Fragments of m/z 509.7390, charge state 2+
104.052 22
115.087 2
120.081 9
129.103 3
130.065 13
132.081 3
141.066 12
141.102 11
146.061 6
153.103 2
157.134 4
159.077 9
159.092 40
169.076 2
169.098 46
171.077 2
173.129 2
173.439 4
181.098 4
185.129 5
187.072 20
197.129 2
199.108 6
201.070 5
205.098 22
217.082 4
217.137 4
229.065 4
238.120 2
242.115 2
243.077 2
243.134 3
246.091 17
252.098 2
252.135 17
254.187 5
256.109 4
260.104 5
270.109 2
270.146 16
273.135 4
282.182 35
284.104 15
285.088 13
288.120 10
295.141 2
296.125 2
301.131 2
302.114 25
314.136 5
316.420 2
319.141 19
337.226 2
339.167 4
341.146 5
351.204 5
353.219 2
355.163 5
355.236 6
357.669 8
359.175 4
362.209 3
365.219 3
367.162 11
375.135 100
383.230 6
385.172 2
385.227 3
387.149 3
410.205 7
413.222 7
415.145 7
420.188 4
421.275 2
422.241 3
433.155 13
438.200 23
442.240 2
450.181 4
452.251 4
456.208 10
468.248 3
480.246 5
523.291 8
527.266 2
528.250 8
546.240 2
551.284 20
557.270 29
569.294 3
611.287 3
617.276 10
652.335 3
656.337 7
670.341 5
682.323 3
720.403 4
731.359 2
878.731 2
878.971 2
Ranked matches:
1) ADTPAIMNW (almost certain)
Molecular formula: C45H67N11O14S
Monoisotopic mass: 1017.4590 Da
Error: +4.4 ppm
Intensity explained: 43%
Bond coverage: 7 of 8
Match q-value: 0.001
Protein: Prolyl endopeptidase-like (PREPL, Q4J6C6)
Location: 329-337
Observed mass: 1017.463 Da
Peak annotations:
mz,ion
104.052,imm. M
159.077,a2
159.092,imm. W
187.072,b2
205.098,y1
252.135,int(TPA-18)
270.109,b3-18
270.146,int(TPA)
282.182,int(PAI)
288.120,b3
296.125,int(DTP-18)
301.131,y2-18
302.114,y2-17
314.136,int(DTP)
319.141,y2
359.175,int(IMN)
367.162,b4-18
383.230,int(TPAI)
385.172,b4
413.222,int(PAIM)
433.155,y3-17
438.200,b5-18
450.181,y3
456.208,b5
527.266,int(PAIMN)
546.240,y4-17
551.284,b6-18
569.294,b6
617.276,y5-17
682.323,b7-18
731.359,y6

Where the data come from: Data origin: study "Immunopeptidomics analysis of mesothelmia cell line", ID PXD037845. Organism(s): Homo sapiens. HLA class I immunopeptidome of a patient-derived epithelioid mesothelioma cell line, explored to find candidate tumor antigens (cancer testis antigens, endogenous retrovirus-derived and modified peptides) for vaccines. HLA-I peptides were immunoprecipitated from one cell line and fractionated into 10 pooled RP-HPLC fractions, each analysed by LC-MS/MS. Peptides analyzed as is, no protease digest. MS instrument: Orbitrap Fusion.